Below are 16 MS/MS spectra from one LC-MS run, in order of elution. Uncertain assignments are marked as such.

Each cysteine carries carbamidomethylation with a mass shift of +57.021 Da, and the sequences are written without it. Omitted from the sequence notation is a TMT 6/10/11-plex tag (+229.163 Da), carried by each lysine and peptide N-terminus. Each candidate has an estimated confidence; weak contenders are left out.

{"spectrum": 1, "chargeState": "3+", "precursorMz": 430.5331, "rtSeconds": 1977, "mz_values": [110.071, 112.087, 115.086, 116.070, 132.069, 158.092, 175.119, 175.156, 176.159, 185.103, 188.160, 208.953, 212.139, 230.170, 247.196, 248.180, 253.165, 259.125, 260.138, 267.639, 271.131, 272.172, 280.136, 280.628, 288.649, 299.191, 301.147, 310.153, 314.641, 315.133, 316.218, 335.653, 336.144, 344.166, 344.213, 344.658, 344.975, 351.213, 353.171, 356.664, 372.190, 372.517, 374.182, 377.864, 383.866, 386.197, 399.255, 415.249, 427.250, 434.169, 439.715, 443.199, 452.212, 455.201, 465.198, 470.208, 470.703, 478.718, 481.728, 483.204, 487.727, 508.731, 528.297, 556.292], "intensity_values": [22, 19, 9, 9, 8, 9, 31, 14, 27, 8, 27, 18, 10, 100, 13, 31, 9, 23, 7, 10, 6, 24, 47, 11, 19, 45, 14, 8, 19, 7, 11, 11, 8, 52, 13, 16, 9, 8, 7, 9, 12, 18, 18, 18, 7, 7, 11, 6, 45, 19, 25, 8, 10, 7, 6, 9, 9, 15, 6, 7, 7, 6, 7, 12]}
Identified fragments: no ion series assigned
Match: no peptide assigned

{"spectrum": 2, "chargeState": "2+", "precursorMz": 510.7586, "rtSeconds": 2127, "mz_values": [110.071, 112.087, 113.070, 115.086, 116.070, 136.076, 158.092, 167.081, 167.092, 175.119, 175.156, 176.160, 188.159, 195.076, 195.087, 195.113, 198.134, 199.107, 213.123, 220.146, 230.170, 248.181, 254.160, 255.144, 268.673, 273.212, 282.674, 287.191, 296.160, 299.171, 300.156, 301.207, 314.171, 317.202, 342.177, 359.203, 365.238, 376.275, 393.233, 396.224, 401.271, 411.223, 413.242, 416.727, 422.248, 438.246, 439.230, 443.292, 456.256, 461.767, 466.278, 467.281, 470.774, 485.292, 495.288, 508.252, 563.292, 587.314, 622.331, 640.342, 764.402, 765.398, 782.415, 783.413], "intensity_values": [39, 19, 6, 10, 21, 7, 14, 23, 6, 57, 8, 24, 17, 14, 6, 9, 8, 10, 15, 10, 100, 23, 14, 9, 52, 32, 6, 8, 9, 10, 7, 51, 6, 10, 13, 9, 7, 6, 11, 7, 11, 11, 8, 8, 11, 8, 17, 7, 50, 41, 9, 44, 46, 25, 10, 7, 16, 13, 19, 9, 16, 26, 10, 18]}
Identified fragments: 175.119 -> y1 +R, 359.203 -> y3 +PS, 456.256 -> y4 +P, 301.207 -> b1 +A, 158.092 -> y1-17, 342.177 -> y3-17, 438.246 -> y4-18, 439.230 -> y4-17, 622.331 -> y6-98, 467.281 -> b3-98, 273.212 -> a1, 461.767 -> precursor-98^2+, 112.087 -> immonium R-17, 230.170 -> intact tag
Match: APS[Phospho]PPSR
How sure: likely, 75%
Also possible: other (unlikely, 25%)

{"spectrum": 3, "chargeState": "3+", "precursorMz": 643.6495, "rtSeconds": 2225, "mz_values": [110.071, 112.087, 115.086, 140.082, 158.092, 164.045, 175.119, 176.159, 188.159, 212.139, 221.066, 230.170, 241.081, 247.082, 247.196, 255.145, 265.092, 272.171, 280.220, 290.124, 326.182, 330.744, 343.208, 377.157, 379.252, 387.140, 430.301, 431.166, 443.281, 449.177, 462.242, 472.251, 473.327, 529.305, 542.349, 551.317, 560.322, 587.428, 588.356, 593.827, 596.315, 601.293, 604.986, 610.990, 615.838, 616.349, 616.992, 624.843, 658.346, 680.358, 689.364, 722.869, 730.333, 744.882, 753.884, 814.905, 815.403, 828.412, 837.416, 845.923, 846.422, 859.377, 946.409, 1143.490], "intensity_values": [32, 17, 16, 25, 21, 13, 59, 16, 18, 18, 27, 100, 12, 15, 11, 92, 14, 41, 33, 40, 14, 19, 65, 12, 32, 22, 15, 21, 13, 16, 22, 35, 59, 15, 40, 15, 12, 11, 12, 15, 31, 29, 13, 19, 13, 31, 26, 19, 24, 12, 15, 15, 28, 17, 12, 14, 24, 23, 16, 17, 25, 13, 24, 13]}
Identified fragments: 175.119 -> y1 +R, 272.171 -> y2 +P, 343.208 -> y3 +A, 472.251 -> y4 +E, 601.293 -> y5 +E, 730.333 -> y6 +E, 859.377 -> y7 +E, 946.409 -> y8 +S, 587.428 -> b1 +K, 158.092 -> y1-17, 255.145 -> y2-17, 326.182 -> y3-17, 1143.490 -> y10-98, 379.252 -> b3-98^2+, 443.281 -> b4-98^2+, 551.317 -> b6-98^2+, 615.838 -> b7-98^2+, 680.358 -> b8-98^2+, 744.882 -> b9-98^2+, 610.990 -> precursor-98^3+, 112.087 -> immonium R-17, 230.170 -> intact tag
Match: KTS[Phospho]QSEEEEAPR
How sure: probable, 95%
Also possible: KT[Phospho]SQSEEEEAPR (unlikely, 5%)
Theoretical neutral mass: 1927.9294 Da
Precursor error: -1.4 ppm
Species: Homo sapiens

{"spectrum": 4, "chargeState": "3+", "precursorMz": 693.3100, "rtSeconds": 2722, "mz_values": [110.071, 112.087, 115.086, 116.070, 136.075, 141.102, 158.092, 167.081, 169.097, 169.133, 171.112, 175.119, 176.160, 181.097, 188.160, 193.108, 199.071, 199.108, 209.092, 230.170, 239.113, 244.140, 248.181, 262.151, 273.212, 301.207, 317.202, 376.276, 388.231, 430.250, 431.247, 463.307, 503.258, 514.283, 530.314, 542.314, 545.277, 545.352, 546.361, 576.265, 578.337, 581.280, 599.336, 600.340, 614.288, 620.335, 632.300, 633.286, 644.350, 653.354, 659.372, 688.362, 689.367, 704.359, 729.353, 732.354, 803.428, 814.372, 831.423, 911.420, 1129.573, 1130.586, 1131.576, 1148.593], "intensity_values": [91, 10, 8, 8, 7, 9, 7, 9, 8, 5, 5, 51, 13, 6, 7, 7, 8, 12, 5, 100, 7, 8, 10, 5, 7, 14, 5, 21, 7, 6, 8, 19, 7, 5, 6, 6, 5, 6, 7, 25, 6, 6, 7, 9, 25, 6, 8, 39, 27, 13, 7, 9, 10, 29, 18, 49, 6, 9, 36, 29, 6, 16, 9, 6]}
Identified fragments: 175.119 -> y1 +R, 262.151 -> y2 +S, 301.207 -> b1 +A, 576.265 -> b3 +CD, 633.286 -> b4 +G, 732.354 -> b5 +V, 831.423 -> b6 +V, 158.092 -> y1-17, 244.140 -> y2-18, 209.092 -> y4-17^2+, 614.288 -> y6-98, 814.372 -> y8-98, 911.420 -> y9-98, 273.212 -> a1, 704.359 -> a5, 803.428 -> a6, 141.102 -> int(PA-28), 169.097 -> int(PA), 171.112 -> int(TP-28), 181.097 -> int(TP-18), 199.108 -> int(TP), 239.113 -> int(HT), 110.071 -> immonium H, 112.087 -> immonium R-17, 230.170 -> intact tag
Match: ACDGVVHTPAEPT[Phospho]GDSR
How sure: possible, 40%
Also possible: ACDGVVHTPAEPTGDS[Phospho]R (unlikely, 30%); ACDGVVHT[Phospho]PAEPTGDSR (unlikely, 15%); other (unlikely, 15%)
Species: Homo sapiens

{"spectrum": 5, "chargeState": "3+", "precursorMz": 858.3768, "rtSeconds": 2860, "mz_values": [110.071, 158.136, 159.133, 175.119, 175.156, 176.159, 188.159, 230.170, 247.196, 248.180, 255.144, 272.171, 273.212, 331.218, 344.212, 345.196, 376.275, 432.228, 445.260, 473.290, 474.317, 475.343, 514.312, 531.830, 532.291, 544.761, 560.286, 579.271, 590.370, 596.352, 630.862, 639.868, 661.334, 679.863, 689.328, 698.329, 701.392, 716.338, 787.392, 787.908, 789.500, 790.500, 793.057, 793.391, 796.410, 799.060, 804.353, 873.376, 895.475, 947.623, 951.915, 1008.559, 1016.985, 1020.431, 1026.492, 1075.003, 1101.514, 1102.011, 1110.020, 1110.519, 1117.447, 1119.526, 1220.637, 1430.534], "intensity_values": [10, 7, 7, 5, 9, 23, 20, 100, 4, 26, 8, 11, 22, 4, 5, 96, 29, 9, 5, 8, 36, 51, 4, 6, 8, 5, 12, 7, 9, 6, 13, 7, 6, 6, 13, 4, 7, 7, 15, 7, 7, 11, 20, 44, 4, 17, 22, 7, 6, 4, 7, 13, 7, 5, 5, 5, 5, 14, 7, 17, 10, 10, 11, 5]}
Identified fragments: 175.119 -> y1 +R, 272.171 -> y2 +P, 701.392 -> y6, 895.475 -> y8 +GH, 1008.559 -> y9 +L, 1220.637 -> y11 +PD, 331.218 -> b1 +T, 445.260 -> b2 +N, 532.291 -> b3 +S, 255.144 -> y2-17, 596.352 -> y5-18, 787.908 -> y14-98^2+, 716.338 -> b5-98, 544.761 -> b8-98^2+, 110.071 -> immonium H, 230.170 -> intact tag
Match: TNSS[Phospho]DSERS[Phospho]PDLGHSTQIPR
How sure: possible, 50%
Also possible: TNSSDS[Phospho]ERS[Phospho]PDLGHSTQIPR (unlikely, 35%); other (unlikely, 15%)
Species: Homo sapiens

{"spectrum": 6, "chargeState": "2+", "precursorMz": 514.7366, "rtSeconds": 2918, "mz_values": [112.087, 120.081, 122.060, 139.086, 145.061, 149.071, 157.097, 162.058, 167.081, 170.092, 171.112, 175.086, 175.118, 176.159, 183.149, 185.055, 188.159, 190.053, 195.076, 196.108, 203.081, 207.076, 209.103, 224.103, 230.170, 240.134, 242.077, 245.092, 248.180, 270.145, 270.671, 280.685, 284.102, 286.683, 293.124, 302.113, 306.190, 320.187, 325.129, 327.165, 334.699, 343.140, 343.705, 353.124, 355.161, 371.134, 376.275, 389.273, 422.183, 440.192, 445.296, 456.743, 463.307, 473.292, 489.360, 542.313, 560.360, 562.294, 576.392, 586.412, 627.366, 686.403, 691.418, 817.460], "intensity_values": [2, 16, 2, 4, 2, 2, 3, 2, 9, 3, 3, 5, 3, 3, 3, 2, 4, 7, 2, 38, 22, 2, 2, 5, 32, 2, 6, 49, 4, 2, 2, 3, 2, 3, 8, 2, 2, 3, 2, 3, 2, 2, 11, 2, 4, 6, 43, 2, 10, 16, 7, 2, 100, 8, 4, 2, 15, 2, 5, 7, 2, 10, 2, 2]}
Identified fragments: no ion series assigned
Match: unknown

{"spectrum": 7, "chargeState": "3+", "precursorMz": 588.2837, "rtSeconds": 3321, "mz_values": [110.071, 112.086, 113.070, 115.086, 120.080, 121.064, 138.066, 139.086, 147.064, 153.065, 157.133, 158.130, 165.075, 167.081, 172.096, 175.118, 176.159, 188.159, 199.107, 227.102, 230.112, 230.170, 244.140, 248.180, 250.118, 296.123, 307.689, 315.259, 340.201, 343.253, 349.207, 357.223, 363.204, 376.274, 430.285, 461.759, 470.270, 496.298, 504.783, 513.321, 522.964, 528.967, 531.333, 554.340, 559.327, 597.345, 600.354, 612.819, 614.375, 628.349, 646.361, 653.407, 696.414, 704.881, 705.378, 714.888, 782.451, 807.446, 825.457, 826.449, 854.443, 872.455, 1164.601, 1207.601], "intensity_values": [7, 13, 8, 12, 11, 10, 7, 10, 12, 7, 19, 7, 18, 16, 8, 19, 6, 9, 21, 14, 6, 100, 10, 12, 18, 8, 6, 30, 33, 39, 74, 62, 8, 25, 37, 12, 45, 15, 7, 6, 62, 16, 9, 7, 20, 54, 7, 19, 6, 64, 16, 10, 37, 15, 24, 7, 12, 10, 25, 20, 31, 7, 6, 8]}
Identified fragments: 175.118 -> y1 +R, 343.253 -> b1 +I, 430.285 -> b2 +S, 559.327 -> b3 +E, 244.140 -> y2-98, 357.223 -> y3-98, 513.321 -> y4-98, 614.375 -> y5-98, 307.689 -> y5-98^2+, 470.270 -> y8-98^2+, 628.349 -> b4-98, 854.443 -> b6-98, 315.259 -> a1, 531.333 -> a3, 112.086 -> immonium R-17, 230.170 -> intact tag
Match: ISES[Phospho]PEVTRLS[Phospho]R
How sure: probable, 85%
Also possible: ISES[Phospho]PEVT[Phospho]RLSR (unlikely, 10%)
Theoretical neutral mass: 1761.8266 Da
Precursor error: +1.5 ppm
Species: Homo sapiens

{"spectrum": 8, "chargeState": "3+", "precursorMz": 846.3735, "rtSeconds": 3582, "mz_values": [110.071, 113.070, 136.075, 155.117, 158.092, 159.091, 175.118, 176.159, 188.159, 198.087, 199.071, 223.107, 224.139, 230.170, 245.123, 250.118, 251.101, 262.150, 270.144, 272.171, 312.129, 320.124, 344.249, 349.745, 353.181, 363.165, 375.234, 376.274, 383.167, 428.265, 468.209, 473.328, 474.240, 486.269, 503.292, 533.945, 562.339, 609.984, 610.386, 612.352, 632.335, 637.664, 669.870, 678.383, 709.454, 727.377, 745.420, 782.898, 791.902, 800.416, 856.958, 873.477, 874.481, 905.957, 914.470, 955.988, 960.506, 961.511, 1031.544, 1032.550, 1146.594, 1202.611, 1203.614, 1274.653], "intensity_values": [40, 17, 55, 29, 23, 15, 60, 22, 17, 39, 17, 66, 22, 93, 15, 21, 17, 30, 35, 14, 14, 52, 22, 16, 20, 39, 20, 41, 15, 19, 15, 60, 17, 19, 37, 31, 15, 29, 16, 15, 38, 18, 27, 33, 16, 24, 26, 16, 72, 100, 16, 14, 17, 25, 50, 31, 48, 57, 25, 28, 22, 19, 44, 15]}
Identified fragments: no ion series assigned
Match: no confident match

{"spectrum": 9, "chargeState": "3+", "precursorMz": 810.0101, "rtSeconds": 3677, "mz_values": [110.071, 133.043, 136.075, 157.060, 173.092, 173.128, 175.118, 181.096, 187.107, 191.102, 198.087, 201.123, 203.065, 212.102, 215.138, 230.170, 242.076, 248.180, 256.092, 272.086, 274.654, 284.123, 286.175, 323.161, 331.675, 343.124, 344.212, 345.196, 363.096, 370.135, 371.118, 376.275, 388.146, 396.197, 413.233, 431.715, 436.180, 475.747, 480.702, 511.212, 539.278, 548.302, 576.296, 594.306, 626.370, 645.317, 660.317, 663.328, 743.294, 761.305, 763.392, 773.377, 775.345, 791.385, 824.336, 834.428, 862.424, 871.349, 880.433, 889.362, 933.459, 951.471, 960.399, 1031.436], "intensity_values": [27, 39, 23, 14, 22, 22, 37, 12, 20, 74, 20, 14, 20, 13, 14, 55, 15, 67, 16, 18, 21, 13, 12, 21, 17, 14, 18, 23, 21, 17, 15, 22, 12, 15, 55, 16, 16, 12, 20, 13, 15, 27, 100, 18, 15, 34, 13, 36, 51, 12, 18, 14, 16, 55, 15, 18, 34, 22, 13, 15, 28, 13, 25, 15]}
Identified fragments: 191.102 -> y2 +TA, 344.212 -> b2 +GG, 511.212 -> b3 +S[Phospho], 761.305 -> b5 +YS, 889.362 -> b6 +Q, 960.399 -> b7 +A, 1031.436 -> b8 +A, 173.092 -> y2-18, 286.175 -> y3-18, 413.233 -> b3-98, 576.296 -> b4-98, 663.328 -> b5-98, 743.294 -> b5-18, 791.385 -> b6-98, 871.349 -> b6-18, 862.424 -> b7-98, 933.459 -> b8-98, 363.096 -> int(CSD), 388.146 -> int(QGSD), 133.043 -> immonium C(cam), 136.075 -> immonium Y, 230.170 -> intact tag
Match: GGS[Phospho]YSQAACSDSAQGSDVSLTA
How sure: probable, 90%
Also possible: none
Theoretical neutral mass: 2427.0100 Da
Precursor error: -0.6 ppm
Species: Homo sapiens

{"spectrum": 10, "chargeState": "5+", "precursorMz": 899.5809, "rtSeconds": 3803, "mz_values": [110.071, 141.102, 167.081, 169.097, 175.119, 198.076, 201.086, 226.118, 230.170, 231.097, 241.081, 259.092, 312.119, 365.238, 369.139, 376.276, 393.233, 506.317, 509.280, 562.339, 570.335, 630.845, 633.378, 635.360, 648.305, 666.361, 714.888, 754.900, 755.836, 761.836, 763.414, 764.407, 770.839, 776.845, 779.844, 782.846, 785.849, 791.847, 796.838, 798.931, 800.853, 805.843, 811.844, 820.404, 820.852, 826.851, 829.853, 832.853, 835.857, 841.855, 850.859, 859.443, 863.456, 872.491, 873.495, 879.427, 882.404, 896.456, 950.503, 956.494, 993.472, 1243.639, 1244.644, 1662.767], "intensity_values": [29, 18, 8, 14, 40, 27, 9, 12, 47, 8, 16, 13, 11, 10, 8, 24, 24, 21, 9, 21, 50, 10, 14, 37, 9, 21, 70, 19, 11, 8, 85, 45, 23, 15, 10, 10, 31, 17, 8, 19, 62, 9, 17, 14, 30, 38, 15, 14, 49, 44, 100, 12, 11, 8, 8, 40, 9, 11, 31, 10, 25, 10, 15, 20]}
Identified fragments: no ion series assigned
Match: none found

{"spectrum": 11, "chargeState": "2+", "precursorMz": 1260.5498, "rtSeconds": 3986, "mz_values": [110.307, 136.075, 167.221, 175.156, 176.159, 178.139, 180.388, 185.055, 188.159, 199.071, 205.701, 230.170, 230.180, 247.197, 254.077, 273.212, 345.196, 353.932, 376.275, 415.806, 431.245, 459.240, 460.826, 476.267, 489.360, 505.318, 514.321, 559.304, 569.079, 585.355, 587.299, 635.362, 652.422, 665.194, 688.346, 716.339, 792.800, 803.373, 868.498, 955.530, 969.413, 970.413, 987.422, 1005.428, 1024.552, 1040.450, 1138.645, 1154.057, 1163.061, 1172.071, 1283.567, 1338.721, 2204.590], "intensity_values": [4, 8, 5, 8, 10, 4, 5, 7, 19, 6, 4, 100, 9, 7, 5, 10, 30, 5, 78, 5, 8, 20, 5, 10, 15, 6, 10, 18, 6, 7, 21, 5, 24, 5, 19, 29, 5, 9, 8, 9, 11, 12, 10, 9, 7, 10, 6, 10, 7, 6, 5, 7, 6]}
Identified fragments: 376.275 -> y1 +K, 489.360 -> y2 +I, 652.422 -> y3 +Y, 868.498 -> y5 +SE, 955.530 -> y6 +S, 345.196 -> b1 +D, 459.240 -> b2 +N, 587.299 -> b3 +Q, 716.339 -> b4 +E, 803.373 -> b5 +S, 1024.552 -> y7-98, 987.422 -> b7-98, 431.245 -> a2, 559.304 -> a3, 688.346 -> a4, 136.075 -> immonium Y, 230.170 -> intact tag
Match: DNQESS[Phospho]DAELS[Phospho]SSEYIK
How sure: probable, 90%
Also possible: none
Theoretical neutral mass: 2519.0759 Da
Precursor error: +3.6 ppm
Species: Homo sapiens

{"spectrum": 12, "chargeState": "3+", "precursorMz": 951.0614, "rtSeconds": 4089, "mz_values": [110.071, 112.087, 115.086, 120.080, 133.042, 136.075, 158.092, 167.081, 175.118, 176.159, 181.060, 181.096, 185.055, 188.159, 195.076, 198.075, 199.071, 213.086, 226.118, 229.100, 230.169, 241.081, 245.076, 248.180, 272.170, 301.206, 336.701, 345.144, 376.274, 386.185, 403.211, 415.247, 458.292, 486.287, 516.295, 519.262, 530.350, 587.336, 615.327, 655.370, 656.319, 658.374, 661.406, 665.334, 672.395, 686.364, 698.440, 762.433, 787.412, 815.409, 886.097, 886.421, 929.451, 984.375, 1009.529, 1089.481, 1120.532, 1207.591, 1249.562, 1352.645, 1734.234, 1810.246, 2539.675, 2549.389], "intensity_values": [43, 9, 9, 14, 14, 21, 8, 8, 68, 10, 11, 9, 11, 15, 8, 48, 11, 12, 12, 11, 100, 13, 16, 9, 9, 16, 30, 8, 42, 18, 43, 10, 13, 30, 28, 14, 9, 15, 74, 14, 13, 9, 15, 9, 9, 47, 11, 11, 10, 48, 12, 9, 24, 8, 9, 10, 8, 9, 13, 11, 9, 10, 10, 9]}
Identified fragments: no ion series assigned
Match: no reliable match

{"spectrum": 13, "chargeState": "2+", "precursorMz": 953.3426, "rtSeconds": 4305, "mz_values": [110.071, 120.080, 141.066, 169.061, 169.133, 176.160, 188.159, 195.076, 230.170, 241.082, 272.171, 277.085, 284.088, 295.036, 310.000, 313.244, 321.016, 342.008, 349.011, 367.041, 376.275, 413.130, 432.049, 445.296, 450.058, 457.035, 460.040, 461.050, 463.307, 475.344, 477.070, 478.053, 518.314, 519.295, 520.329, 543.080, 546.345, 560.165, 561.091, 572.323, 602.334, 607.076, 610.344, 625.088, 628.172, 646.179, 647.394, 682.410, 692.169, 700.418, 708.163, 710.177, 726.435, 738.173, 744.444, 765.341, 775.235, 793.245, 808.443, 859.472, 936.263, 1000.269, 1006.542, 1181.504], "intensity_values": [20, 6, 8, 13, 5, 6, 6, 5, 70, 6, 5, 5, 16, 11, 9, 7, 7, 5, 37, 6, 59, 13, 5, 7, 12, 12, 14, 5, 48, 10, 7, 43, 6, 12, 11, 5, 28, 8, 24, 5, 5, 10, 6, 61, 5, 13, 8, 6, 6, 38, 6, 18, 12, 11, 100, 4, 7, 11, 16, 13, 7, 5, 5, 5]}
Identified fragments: no ion series assigned
Match: unidentified

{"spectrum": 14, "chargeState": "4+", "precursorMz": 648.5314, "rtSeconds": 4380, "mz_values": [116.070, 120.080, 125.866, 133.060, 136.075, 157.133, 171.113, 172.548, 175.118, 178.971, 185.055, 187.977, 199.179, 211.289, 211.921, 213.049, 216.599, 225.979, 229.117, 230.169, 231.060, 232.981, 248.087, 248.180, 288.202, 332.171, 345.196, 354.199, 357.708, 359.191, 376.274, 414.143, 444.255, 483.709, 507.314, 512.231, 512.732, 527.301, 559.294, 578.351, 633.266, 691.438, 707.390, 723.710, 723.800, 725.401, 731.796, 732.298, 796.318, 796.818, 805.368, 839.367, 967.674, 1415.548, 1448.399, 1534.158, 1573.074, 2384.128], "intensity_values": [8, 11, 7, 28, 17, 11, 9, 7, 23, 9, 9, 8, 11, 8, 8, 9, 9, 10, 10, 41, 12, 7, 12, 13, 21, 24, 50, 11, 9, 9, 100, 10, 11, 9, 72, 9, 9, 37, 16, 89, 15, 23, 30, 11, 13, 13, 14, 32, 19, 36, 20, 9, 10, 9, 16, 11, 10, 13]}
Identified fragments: no ion series assigned
Match: no confident match

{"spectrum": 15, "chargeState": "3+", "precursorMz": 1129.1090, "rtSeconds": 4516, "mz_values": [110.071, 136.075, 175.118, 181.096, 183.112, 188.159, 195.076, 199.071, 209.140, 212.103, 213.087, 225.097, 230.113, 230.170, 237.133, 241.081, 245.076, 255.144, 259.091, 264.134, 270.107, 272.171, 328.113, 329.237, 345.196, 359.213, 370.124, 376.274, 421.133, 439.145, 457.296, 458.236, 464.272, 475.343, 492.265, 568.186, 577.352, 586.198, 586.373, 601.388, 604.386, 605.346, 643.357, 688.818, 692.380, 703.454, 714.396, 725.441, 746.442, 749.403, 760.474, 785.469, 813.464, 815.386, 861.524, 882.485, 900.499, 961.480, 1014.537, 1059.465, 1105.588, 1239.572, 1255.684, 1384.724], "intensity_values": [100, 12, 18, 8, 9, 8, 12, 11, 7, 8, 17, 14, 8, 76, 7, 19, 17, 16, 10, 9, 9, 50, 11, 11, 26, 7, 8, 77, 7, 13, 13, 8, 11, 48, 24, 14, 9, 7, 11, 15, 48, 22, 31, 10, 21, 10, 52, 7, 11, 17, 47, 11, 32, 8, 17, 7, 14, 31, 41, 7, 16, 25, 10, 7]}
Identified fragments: 175.118 -> y1 +R, 272.171 -> y2 +P, 458.236 -> y4 +GE, 815.386 -> y7 +EEV, 1059.465 -> y9 +ED, 345.196 -> b1 +D, 492.265 -> b2 +F, 605.346 -> b3 +L, 692.380 -> b4 +S, 749.403 -> b5 +G, 961.480 -> b7 +PD, 1239.572 -> b9 +YD, 688.818 -> b10^2+ +H, 255.144 -> y2-17, 464.272 -> a2, 577.352 -> a3, 270.107 -> int(GPD), 110.071 -> immonium H, 136.075 -> immonium Y, 230.170 -> intact tag
Match: DFLSGPDYDHVT[Phospho]GSDS[Phospho]EDEDEEVGEPR
How sure: possible, 40%
Also possible: DFLSGPDYDHVTGS[Phospho]DS[Phospho]EDEDEEVGEPR (unlikely, 30%); DFLSGPDYDHVT[Phospho]GS[Phospho]DSEDEDEEVGEPR (unlikely, 25%)
Species: Homo sapiens

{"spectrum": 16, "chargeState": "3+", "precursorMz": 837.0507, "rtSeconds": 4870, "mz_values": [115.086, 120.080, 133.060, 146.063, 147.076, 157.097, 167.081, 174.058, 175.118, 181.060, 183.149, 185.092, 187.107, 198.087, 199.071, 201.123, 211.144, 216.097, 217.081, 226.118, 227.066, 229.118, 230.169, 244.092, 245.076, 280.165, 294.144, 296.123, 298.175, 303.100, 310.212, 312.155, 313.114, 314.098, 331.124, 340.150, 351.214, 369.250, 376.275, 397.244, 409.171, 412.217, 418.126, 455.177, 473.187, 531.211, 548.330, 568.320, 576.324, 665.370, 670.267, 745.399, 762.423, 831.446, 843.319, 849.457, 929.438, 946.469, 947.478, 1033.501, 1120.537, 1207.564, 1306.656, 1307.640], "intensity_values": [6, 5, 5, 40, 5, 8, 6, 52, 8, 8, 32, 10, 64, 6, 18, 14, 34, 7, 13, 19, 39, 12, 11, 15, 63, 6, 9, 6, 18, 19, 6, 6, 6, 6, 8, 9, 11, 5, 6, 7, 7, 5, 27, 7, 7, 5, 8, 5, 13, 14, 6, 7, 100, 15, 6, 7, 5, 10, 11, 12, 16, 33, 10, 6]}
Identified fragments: no ion series assigned
Match: no confident match

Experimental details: Species of origin: Homo sapiens. Recorded for this sample: strain: KKU-100; material: biliary tract cancer cells; extract: IMAC phosphopeptide enrichment. Digestion protease: trypsin. Acquisition was done on Q Exactive.